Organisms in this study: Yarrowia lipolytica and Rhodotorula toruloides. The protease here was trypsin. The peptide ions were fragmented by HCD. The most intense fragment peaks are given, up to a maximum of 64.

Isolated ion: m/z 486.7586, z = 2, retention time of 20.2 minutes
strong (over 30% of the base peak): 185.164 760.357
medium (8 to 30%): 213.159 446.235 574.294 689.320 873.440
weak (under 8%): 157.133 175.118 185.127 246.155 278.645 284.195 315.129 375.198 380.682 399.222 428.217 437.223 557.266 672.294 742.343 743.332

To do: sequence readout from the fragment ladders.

Precursor record: m/z 486.7586 | charge 2+ | neutral mass 971.503 Da.

y ladder, starting at 19.018 for water plus a proton, read from the C-terminus:
y1 175.118: +156.100 = R
y2 246.155: +71.037 = A
y3 375.198: +129.043 = E
y4 446.235: +71.037 = A
y5 574.294: +128.059 = Q
y6 689.320: +115.026 = D
y7 760.357: +71.037 = A
y8 873.440: +113.083 = L/I
End of the y ladder to MH+: 99.07 = V

In the b series, reading runs from the N-terminus and begins at a proton (1.007):
b2 213.159: +212.152 = possibly L/I + V (order not shown)
b3 284.195: +71.036 = A
b4 399.222: +115.027 = D

The peptide VLADQAEAR is the match, with a theoretical mass of 971.504 Da. Caveat: nothing in these steps tells L from I.

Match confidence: 99%
What each peak is: {"int LA-CO": 157.133, "y1": 175.118, "int LA": 185.127, "a2": 185.164, "b2": 213.159, "y2": 246.155, "y5-H2O++": 278.645, "b3": 284.195, "int ADQ": 315.129, "y3": 375.198, "y7++": 380.682, "b4": 399.222, "y8++": 437.223, "y4": 446.235, "y5-NH3": 557.266, "y5": 574.294, "y6-NH3": 672.294, "y6": 689.320, "y7-H2O": 742.343, "y7-NH3": 743.332, "y7": 760.357, "y8": 873.440}